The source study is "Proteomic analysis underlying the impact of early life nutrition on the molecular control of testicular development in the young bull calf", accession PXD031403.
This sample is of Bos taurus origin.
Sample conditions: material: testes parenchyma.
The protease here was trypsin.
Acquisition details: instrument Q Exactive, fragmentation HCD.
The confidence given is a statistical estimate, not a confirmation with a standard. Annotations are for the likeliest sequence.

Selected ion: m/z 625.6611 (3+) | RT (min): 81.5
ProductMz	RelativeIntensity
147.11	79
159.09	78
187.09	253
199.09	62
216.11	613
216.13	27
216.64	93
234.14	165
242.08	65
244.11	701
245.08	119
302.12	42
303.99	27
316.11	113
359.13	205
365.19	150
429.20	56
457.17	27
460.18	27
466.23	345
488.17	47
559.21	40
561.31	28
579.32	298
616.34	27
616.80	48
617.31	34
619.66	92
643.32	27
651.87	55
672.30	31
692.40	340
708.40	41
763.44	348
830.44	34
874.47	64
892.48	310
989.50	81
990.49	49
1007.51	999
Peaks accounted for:
- y1, 147.11
- y10++, 616.34
- y11++, 651.87
- y12++, 708.40
- y14++, 830.44
- prec-H2O+++, 619.66
Candidates, best first:
- QSDELALVRQQLSEMK (very likely, 90%)
Formula: C78H135N23O28S; Precursor error: +2.5 ppm; Backbone bonds with an ion: 5 of 15; Organism: Bos taurus; Neutral mass: 1873.961 Da; Residues the ladder does not order: Q1-S2, D3-E4, L7-M15
Likely co-fragmented peptide: GWDEALLTMSK, 2+, precursor 625.81. Ions: y2 234.14, b2 244.11, b3 359.13, y3 365.19, y4 466.23, b4 488.17, y5 579.32, b6 672.30, y6 692.40, y7 763.44, y8 892.48, y9 1007.51